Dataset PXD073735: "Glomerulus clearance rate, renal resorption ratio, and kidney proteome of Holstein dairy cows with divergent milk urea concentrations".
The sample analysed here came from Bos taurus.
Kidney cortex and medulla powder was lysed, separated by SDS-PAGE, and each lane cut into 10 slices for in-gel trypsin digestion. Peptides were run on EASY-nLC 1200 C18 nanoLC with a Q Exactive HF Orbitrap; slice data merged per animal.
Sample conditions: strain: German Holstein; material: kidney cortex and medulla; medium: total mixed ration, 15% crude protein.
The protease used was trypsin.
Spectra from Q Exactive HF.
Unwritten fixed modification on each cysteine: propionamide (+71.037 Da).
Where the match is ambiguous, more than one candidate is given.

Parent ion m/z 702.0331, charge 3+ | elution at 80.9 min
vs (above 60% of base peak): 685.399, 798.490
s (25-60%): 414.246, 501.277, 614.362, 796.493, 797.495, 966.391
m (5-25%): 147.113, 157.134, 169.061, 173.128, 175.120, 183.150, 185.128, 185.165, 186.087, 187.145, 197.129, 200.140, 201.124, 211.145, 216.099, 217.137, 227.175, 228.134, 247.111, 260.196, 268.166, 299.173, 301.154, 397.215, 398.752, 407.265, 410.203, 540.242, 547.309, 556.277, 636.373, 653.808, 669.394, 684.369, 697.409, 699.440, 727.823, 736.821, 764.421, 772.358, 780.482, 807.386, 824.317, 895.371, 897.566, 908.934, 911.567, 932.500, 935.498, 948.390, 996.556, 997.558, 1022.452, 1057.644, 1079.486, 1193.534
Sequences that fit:
1. GFGGAM(ox)TDAAALNILALSPAAR (very strong)
Molecular formula: C91H150N26O29S
Calculated mass: 2103.0783 Da
Precursor mass error: -0.4 ppm
Intensity explained: 56%
Bonds covered: 11 of 21
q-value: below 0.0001
From protein: Lysosomal acid glucosylceramidase (GBA1, Q2KHZ8)
Organism: Bos taurus
Neutral mass: 2103.077 Da
Order not fixed by the main ion series: G1-A9, P19-A21
Peaks accounted for:
157.13 int. AL-CO
173.13 int. LS-CO
175.12 y1
185.13 int. AL
186.09 int. GGA
200.14 int. LN-CO
201.12 int. LS
227.18 int. IL
228.13 int. LN
299.17 y6-NH3++
397.22 y4-NH3
414.25 y4
501.28 y5
614.36 y6
685.40 y7
780.48 y8-H2O
798.49 y8
824.32 b9
895.37 b10
911.57 y9
948.39 b11-H2O
966.39 b11
1079.49 b12
1193.53 b13